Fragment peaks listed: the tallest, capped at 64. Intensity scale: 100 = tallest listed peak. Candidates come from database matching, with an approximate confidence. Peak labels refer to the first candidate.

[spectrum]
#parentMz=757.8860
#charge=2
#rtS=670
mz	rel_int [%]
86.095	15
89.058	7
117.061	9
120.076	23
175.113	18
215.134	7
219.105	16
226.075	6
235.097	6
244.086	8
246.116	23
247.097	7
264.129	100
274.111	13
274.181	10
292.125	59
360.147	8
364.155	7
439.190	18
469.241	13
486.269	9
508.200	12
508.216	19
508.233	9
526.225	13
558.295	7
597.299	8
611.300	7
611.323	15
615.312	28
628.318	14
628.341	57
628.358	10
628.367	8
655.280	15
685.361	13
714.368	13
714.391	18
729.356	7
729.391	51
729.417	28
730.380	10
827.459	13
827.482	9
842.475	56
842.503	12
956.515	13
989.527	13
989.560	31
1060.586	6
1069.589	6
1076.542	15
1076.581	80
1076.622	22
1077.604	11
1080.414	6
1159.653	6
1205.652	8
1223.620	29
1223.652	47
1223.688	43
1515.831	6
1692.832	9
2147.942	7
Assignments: 86.095 -> immonium L/I, 175.113 -> y1, 215.134 -> internal-LT, 264.129 -> a2, 274.111 -> b2-H2O, 292.125 -> b2, 439.190 -> b3, 486.269 -> y8-H2O²⁺, 508.216 -> b4-H2O, 526.225 -> b4, 611.323 -> y5-NH3, 628.341 -> y5, 655.280 -> b5-H2O, 729.391 -> y6, 842.475 -> y7, 989.527 -> y8, 1076.581 -> y9, 1205.652 -> y10-H2O, 1223.652 -> y10
ID: [Carbamidomethyl]-SFFSFLTPLNER
Confidence in the match: moderate, 70%
Not ruled out: anything else [very weak, 30%]

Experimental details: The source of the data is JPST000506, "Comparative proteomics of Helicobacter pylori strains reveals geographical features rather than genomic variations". Sample conditions: organism: Helicobacter pylori. Protein cleavage by trypsin.